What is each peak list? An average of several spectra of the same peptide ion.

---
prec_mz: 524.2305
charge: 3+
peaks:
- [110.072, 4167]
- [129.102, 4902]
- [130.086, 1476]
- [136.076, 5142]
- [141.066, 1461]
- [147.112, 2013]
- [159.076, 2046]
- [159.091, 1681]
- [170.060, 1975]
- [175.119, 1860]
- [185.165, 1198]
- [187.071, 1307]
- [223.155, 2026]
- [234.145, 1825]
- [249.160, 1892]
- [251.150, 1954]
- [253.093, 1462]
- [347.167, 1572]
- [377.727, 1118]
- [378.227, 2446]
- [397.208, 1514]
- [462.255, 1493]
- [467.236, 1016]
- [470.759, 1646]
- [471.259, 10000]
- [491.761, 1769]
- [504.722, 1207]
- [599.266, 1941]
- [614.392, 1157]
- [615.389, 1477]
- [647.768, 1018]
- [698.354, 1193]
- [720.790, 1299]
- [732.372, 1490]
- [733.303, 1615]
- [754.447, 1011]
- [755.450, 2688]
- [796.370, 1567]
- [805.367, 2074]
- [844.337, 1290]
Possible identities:
1. LYDHNNNTSDYSK: 90%
Elemental formula: C66H95N19O26
Matched intensity: 33%
Bond coverage: 5 of 12
From protein: Protease 7 (ompT, P09169)
Stretches of unproven order: L1-Y2, D3-T8, S9-D10
Annotated peaks: Imm-Y at 136.076; y1-H2O at 129.102; Imm-H at 110.072; y1 at 147.112; y5 at 599.266; a2 at 249.160; y2 at 234.145; y3 at 397.208; y1-NH3 at 130.086; y12-NH3++ at 720.790; y11++ at 647.768

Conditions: Species sampled: Escherichia coli. Fragmented using HCD.